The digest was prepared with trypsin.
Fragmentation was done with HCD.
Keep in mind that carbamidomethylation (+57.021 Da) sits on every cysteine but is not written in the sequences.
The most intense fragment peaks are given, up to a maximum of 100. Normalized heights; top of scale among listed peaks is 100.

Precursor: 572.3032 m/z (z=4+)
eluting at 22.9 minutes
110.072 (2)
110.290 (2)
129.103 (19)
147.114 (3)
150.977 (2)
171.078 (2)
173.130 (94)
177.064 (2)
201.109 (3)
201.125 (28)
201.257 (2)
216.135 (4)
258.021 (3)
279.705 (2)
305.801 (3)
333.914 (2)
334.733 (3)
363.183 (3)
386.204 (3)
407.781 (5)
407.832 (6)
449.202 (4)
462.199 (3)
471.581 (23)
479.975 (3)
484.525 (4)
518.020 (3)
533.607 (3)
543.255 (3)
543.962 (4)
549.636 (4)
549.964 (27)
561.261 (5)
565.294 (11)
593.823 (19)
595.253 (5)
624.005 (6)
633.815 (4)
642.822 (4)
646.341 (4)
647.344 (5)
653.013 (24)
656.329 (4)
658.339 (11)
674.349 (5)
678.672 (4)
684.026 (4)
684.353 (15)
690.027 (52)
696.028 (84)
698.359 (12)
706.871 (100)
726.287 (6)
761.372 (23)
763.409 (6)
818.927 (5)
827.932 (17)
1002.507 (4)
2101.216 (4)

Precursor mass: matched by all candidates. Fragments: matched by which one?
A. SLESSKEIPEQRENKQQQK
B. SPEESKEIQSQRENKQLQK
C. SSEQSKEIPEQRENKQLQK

(A)

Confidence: firm
Explained peaks: y1 +K (147.114); y9++ (593.823); y10++ +E (658.339); y11++ +P (706.871); y11+++ (471.581); y12++ +I (763.409); y13++ +E (827.932); y15+++ +SK (624.005); y16+++ +S (653.013); y17+++ +E (696.028); b2 +SL (201.125); b7 (761.372); y1-H2O (129.103); y3-NH3 (386.204); y11-NH3++ (698.359); y13-H2O++ (818.927); b12-NH3++ (684.353); a2 (173.130); internal SK (216.135); internal EQRE (543.255)